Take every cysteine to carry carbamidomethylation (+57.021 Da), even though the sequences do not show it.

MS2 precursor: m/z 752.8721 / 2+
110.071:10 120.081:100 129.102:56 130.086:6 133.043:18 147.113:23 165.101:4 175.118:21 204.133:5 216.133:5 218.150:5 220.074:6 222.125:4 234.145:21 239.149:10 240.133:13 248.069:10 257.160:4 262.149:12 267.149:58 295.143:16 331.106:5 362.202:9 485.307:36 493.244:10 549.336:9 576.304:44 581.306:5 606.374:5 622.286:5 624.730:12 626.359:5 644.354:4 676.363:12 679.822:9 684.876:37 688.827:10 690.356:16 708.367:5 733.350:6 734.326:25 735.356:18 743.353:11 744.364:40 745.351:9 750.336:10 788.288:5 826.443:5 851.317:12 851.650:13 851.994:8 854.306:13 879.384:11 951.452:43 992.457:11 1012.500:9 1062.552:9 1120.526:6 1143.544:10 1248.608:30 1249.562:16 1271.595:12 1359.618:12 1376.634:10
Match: KQGAQLEQEMQSK
Confidence in the match: confident, 99%
Could also be: -
PTMs: none; Chemical formula: C61H105N19O23S; Calculated monoisotopic mass: 1503.7351 Da; Precursor mass error: -3.6 ppm; Matched intensity: 32%; Bonds covered: 11 of 12
Annotated peaks:
110.071 10 ?
120.081 100 ?
129.102 56 y1-H2O+
130.086 6 y1-NH3+
133.043 18 ?
147.113 23 y1+
165.101 4 ?
175.118 21 ?
204.133 5 ?
216.133 5 y2-H2O+
218.150 5 ?
220.074 6 ?
222.125 4 ?
234.145 21 y2+
239.149 10 b2-H2O+
240.133 13 b2-NH3+
248.069 10 ?
257.160 4 b2+
262.149 12 ?
267.149 58 ?
295.143 16 ?
331.106 5 ?
362.202 9 y3+
485.307 36 ?
493.244 10 y4+
549.336 9 ?
576.304 44 ?
581.306 5 ?
606.374 5 ?
622.286 5 y5+
624.730 12 ?
626.359 5 b6+
644.354 4 ?
676.363 12 ?
679.822 9 b12++
684.876 37 ?
688.827 10 y12++
690.356 16 ?
708.367 5 ?
733.350 6 ?
734.326 25 ?
735.356 18 ?
743.353 11 ?
744.364 40 prec-NH3++
745.351 9 ?
750.336 10 y6+
788.288 5 ?
826.443 5 ?
851.317 12 ?
851.650 13 ?
851.994 8 ?
854.306 13 ?
879.384 11 y7+
951.452 43 ?
992.457 11 y8+
1012.500 9 b9+
1062.552 9 ?
1120.526 6 y9+
1143.544 10 b10+
1248.608 30 ?
1249.562 16 ?
1271.595 12 b11+
1359.618 12 y12-NH3+
1376.634 10 y12+

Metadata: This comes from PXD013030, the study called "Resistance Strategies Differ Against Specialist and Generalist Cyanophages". Conditions of this sample: organism: Synechococcus; treatment: uninfected. The protease here was trypsin. Setup: Q Exactive, HCD.